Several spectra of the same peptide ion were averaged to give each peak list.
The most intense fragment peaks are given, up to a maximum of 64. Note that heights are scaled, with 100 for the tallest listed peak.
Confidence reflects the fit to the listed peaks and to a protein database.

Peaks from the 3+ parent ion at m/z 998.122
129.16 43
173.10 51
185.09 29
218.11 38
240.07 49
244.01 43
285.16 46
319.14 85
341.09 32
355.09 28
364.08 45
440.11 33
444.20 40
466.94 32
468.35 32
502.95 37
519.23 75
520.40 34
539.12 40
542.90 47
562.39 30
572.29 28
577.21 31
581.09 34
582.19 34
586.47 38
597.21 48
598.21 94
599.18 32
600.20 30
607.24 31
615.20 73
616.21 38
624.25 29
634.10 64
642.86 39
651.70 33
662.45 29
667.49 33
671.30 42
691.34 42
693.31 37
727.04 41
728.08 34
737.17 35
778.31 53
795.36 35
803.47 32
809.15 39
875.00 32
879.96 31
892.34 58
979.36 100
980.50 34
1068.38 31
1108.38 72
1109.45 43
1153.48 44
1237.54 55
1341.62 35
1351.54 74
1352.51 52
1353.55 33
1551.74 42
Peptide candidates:
  QGVSNEPDQESLGVTVN[Deamidated]EESNSGDSITAK, moderate
  QGVSNEPDQ[Deamidated]ESLGVTVNEESNSGDSITAK, very weak
  QGVSNEPDQESLGVTVNEESN[Deamidated]SGDSITAK, very weak
  QGVSN[Deamidated]EPDQESLGVTVNEESNSGDSITAK, very weak
The doubt is over which residue is modified.
Ions assigned for the first candidate:
129.16 43 ?
173.10 51 ?
185.09 29 ?
218.11 38 y(2)
240.07 49 ?
244.01 43 ?
285.16 46 b(3)
319.14 85 y(3)
341.09 32 ?
355.09 28 b(4)-NH3
364.08 45 ?
440.11 33 ?
444.20 40 ?
466.94 32 ?
468.35 32 ?
502.95 37 ?
519.23 75 y(5)
520.40 34 y(5) M+1
539.12 40 ?
542.90 47 ?
562.39 30 ?
572.29 28 ?
577.21 31 ?
581.09 34 ?
582.19 34 ?
586.47 38 ?
597.21 48 b(6)-H2O
598.21 94 ?
599.18 32 ?
600.20 30 ?
607.24 31 ?
615.20 73 b(6)
616.21 38 b(6) M+1
624.25 29 ?
634.10 64 ?
642.86 39 ?
651.70 33 ?
662.45 29 b(13)-H2O++
667.49 33 ?
671.30 42 ?
691.34 42 y(7)
693.31 37 ?
727.04 41 ?
728.08 34 ?
737.17 35 ?
778.31 53 y(8)
795.36 35 ?
803.47 32 ?
809.15 39 ?
875.00 32 ?
879.96 31 ?
892.34 58 y(9)
979.36 100 y(10)
980.50 34 y(10) M+1
1068.38 31 ?
1108.38 72 y(11)
1109.45 43 y(11) M+1
1153.48 44 ?
1237.54 55 y(12) or b(24)++
1341.62 35 b(13)
1351.54 74 ?
1352.51 52 y(13)
1353.55 33 y(13) M+1
1551.74 42 ?

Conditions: Sample source (organism): Zea mays. The technique used to fragment the peptides was HCD. Fragment tolerance: 0.5 m/z.